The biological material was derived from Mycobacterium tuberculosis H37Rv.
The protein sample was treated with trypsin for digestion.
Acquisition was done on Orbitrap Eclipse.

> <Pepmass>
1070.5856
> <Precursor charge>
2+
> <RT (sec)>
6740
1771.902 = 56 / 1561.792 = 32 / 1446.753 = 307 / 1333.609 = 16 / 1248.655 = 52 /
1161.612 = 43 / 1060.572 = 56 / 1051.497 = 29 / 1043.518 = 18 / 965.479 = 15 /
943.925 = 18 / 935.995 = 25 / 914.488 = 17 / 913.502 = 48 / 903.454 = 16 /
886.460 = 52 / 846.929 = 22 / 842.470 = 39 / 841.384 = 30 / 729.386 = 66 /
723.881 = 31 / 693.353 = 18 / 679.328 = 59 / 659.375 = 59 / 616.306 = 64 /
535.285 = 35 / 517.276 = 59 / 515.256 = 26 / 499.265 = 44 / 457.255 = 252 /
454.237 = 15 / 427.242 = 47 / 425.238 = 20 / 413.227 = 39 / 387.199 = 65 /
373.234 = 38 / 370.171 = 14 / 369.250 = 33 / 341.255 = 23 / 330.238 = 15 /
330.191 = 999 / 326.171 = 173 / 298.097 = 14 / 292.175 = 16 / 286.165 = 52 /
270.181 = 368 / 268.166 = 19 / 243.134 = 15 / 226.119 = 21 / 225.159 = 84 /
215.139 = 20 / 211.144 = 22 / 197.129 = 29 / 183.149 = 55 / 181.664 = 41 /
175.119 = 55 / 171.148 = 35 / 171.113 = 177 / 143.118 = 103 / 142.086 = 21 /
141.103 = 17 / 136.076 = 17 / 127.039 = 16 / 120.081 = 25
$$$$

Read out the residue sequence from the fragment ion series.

The precursor's neutral mass is 2139.157 Da, given m/z 1070.5856 and charge 2+.

y series, reading in from the C-terminus, initial value water plus a proton (19.018):
y1 175.119: +156.101 = R
y3 387.199: +212.080 = a mass that would fit D + P
y4 515.256: +128.057 = Q
y5 616.306: +101.050 = T
y6 729.386: +113.080 = L/I
y7 842.470: +113.084 = L/I
y8 913.502: +71.032 = A
y9 1060.572: +147.070 = F
y10 1161.612: +101.040 = T
y11 1248.655: +87.043 = S
y13 1446.753: +198.098 = a mass that would fit P + T
y14 1561.792: +115.039 = D
Taking the last y ion from MH+ leaves 578.37 = a gap, not read here

b ladder as read from the N-terminus, with a proton (1.007) as the base:
b2 171.113: +170.106 = a mass that would fit A + V, or G + L/I
b3 270.181: +99.068 = V
b4 369.250: +99.069 = V

Joining the ladders at b 369.250 and y 1561.792: 210.13 = a mass that would fit L/I + P

Reading, N- to C-terminus: (170.106 Da)VV(210.13 Da)D(198.098 Da)STFALLTQ(212.080 Da)R (unresolved stretches are given as masses). Any L could be I.

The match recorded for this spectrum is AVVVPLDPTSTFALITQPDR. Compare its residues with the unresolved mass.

The gap of 170.106 is AV, calculated 170.106.
The gap of 210.13 is PL, calculated 210.137.
The gap of 198.098 is PT, calculated 198.100.
The gap of 212.080 is PD, calculated 212.080.
The whole peptide comes to 2139.158 Da, against 2139.157 measured.

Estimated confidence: confident, 99%
Fragment matches:
imm. F 120.081
a2 143.118
b2 171.113
y1 175.119
internal-PL-CO 183.149
internal-VP 197.129
internal-PL 211.144
internal-IT 215.139
internal-QP 226.119
b3 270.181
internal-PLD 326.171
a4 341.255
b4 369.250
y3-NH3 370.171
y3 387.199
internal-VPLD 425.238
y4 515.256
y5 616.306
y13^2 723.881
y6 729.386
y7 842.470
y16^2 886.460
y8 913.502
y17^2 935.995
y9 1060.572
y10 1161.612
y11 1248.655
y13 1446.753
y14 1561.792
y16 1771.902